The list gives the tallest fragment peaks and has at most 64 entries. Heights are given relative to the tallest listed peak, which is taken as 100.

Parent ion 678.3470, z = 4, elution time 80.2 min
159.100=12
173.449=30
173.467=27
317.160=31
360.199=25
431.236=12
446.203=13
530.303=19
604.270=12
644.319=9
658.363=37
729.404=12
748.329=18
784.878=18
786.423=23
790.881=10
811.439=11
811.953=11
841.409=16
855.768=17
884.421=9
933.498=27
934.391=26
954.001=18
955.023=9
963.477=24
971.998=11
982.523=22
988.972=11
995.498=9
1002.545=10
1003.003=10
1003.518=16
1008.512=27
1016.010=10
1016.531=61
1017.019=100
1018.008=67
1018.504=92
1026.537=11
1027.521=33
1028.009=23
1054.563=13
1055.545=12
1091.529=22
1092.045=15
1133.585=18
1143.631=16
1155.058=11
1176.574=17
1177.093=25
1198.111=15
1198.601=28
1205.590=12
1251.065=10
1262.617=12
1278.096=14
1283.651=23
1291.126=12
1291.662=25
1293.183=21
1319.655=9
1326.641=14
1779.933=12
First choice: ERGAVQAGFLPGPAGVPREGSGTGEEGK 0.99
Modifications: none
Explained intensity: 39%
Source protein: Exocyst complex component 8 (Exoc8, Q6PGF7)
Organism: Mus musculus
Stretches of unproven order: R2-G3, L10-P11, G12-P17, S21-G22, T23-G24
Fragment annotation:
159.100=12 ?
173.449=30 ?
173.467=27 ?
317.160=31 z3
360.199=25 c3
431.236=12 c4
446.203=13 z4
530.303=19 c5
604.270=12 z6
644.319=9 ?
658.363=37 c6
729.404=12 c7
748.329=18 z8
784.878=18 z17^2
786.423=23 c8
790.881=10 ?
811.439=11 c17^2
811.953=11 ?
841.409=16 ?
855.768=17 z27^3
884.421=9 ?
933.498=27 c9
934.391=26 z10
954.001=18 c19^2
955.023=9 ?
963.477=24 z20^2
971.998=11 ?
982.523=22 c20^2
988.972=11 ?
995.498=9 ?
1002.545=10 ?
1003.003=10 ?
1003.518=16 ?
1008.512=27 ?
1016.010=10 ?
1016.531=61 ?
1017.019=100 ?
1018.008=67 ?
1018.504=92 ?
1026.537=11 ?
1027.521=33 z22^2
1028.009=23 ?
1054.563=13 c22^2
1055.545=12 ?
1091.529=22 z23^2
1092.045=15 ?
1133.585=18 c24^2
1143.631=16 c11
1155.058=11 ?
1176.574=17 z25^2
1177.093=25 ?
1198.111=15 c25^2
1198.601=28 ?
1205.590=12 ?
1251.065=10 ?
1262.617=12 c26^2
1278.096=14 ?
1283.651=23 ?
1291.126=12 c27^2
1291.662=25 ?
1293.183=21 ?
1319.655=9 ?
1326.641=14 ?
1779.933=12 ?

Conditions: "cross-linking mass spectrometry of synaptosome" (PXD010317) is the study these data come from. Organism(s): Mus musculus. Cross-linking mass spectrometry with the MS-cleavable cross-linker DSSO was used to map protein-protein interactions and complex architecture in synaptosome and microsome fractions from mouse hippocampus and cerebellum. Each preparation was fractionated by strong cation exchange and the later, higher-charged fractions were analysed by LC-MS. Proteins were cut into peptides with trypsin. Run on LTQ Orbitrap Elite, fragmented with ETD.